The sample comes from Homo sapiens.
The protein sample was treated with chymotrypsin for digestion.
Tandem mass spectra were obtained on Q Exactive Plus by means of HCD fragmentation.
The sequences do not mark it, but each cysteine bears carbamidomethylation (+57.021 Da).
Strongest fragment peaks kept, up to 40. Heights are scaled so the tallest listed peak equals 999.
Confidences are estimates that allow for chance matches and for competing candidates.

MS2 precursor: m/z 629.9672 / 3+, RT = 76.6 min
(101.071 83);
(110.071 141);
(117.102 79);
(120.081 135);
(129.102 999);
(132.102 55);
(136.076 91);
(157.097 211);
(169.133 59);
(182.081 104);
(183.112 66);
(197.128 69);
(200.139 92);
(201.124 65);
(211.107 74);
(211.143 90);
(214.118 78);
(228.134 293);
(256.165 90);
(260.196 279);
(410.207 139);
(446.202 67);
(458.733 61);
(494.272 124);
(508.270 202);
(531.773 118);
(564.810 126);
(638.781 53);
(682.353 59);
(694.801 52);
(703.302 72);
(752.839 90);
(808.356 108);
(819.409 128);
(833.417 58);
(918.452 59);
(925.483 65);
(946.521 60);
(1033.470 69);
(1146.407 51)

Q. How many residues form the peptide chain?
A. Residue count: 16.

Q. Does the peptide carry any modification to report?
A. Yes. Modification list: deamidation on N9.

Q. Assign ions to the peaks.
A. 132.102 = y1 | 260.196 = y2 | 918.452 = y7 | 1033.470 = y8 | 638.781 = y10++ | 703.302 = y11++ | 752.839 = y12++ | 157.097 = b2 | 256.165 = b3 | 808.356 = y13-NH3++ | 129.102 = a2 | 200.139 = VQ-CO internal | 228.134 = VQ internal | 101.071 = Q immonium | 110.071 = H immonium | 120.081 = F immonium

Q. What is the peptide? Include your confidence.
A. GVVQVENEN[Deamidated]HCDFVKL - 0.85 or GVVQVEN[Deamidated]ENHCDFVKL - 0.10
Localization is not certain.